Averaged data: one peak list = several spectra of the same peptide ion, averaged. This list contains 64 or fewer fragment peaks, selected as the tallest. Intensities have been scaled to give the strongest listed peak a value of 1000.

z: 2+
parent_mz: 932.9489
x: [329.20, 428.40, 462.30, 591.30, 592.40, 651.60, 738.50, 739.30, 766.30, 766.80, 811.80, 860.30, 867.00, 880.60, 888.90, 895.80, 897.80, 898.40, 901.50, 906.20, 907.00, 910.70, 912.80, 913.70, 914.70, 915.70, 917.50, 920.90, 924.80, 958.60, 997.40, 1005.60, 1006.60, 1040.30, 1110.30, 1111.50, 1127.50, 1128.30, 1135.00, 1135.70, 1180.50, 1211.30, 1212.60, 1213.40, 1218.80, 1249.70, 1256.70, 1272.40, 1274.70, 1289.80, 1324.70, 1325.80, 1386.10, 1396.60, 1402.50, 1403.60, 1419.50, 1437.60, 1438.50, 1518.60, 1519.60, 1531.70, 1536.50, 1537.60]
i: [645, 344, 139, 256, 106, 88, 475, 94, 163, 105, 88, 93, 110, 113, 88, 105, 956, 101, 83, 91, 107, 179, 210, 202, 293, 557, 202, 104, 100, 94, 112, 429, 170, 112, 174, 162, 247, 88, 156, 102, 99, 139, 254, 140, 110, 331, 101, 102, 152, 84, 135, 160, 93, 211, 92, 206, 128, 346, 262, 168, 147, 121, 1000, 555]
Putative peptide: FSAYFDEAPVFYVPGR [confident]
Mods: none
Formula: C91H121N19O24
Calculated monoisotopic mass: 1863.8832 Da
Backbone bonds with an ion: 7 of 15
Protein: Pre-mRNA-splicing factor ATP-dependent RNA helicase-like protein cdc28 (cdc28, Q10752)
Protein positions: 579-594
Residues whose order the peaks leave open: F1-Y4, D6-E7, A8-V10, P14-R16
Labelled peaks: y_3 (329.20) | y_4 (428.40) | y_5 (591.30) | y_6 (738.50) | y_9 (1005.60) | y_11 (1249.70) | y_12 (1396.60) | b_7 (860.30) | b_10 (1127.50) | b_11 (1274.70) | b_12 (1437.60) | b_13 (1536.50) | y_8-NH3 (917.50) | b_11-H2O (1256.70) | b_12-H2O (1419.50) | b_13-H2O (1518.60) | y_5 iso1 (592.40) | y_9 iso1 (1006.60) | b_10 iso1 (1128.30) | b_12 iso1 (1438.50) | b_13-H2O iso1 (1519.60) | b_13 iso1 (1537.60)

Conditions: The sample was taken from Schizosaccharomyces pombe. These are CID spectra. MS2 resolution: low (0.5 m/z tolerance).